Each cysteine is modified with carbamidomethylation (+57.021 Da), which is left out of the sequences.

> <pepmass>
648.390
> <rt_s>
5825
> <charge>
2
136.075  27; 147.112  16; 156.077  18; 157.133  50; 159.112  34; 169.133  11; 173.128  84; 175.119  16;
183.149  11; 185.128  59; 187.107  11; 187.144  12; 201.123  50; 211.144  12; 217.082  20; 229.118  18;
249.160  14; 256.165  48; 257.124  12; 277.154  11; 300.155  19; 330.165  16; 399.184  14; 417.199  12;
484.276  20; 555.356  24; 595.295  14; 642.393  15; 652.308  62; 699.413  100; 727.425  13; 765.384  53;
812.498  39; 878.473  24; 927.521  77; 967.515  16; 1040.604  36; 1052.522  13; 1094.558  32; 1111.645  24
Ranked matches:
  ALALDLGSPAVLR, 0.90
Modifications: none | Formula: C58H102N16O17 | Calculated mass: 1294.7609 Da | Matched intensity: 51% | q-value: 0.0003 | Precursor neutral mass: 1294.765 Da
Peaks accounted for: [(175.119, "y1"), (555.356, "y5"), (642.393, "y6"), (699.413, "y7"), (812.498, "y8"), (927.521, "y9"), (1040.604, "y10"), (1111.645, "y11"), (185.128, "b2"), (256.165, "b3"), (484.276, "b5"), (157.133, "a2"), (201.123, "int. LD-CO"), (229.118, "int. LD"), (300.155, "int. ALD")]

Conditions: Biological source: Cricetulus griseus. Experimental condition: strain: CHO-K1 (monoclonal antibody producing); material: cells; medium: SFM-II; treatment: temperature shift to 31 °C. Digestion protease: trypsin. Mass spectrometer: Orbitrap Eclipse. Fragmentation method: HCD.